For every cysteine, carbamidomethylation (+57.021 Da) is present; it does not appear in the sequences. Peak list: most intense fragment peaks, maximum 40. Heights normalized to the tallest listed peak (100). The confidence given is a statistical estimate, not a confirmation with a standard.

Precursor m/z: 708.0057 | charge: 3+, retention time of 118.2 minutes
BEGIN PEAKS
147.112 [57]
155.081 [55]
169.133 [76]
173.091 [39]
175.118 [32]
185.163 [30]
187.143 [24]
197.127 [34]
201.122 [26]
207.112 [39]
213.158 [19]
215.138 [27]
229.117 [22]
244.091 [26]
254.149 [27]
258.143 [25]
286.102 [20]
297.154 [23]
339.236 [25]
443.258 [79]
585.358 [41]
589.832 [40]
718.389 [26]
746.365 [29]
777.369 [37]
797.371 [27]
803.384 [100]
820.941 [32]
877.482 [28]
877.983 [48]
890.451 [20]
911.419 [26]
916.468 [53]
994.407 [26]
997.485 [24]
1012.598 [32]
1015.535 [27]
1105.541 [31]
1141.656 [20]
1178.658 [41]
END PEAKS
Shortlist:
  ATQDLEEMVNTLTEERDK (prob. 0.90)
Chemical formula: C86H144N24O36S
Cleavages seen: 7 of 17
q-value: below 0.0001
Protein match: GRIP and coiled-coil domain containing 2 (GCC2, A0A671X7U7)
Observed mass: 2120.995 Da
Stretches of unproven order: A1-T2, D4-L5, E6-V9, N10-T11, T13-D17
Interpreted peaks:
ion	m/z
y1	147.112
b2-H2O	155.081
b2	173.091
y6	777.369
y13²⁺	797.371
y7	890.451
y15²⁺	911.419
y9	1105.541
Apparently also in the isolation window: SFCSMGGPGLIVIGSSEPAQK (3+, m/z 708.01): y4 443.258, y7 746.365, y8 803.384, y9 916.468, b10 994.407, y10 1015.535

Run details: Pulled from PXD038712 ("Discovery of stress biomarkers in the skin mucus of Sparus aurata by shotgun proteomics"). The biological source of the sample is Sparus aurata. Conditions of this sample: material: skin mucus; treatment: repeated net-handling. Proteins were cut into peptides with trypsin. Analysis was carried out on Q Exactive.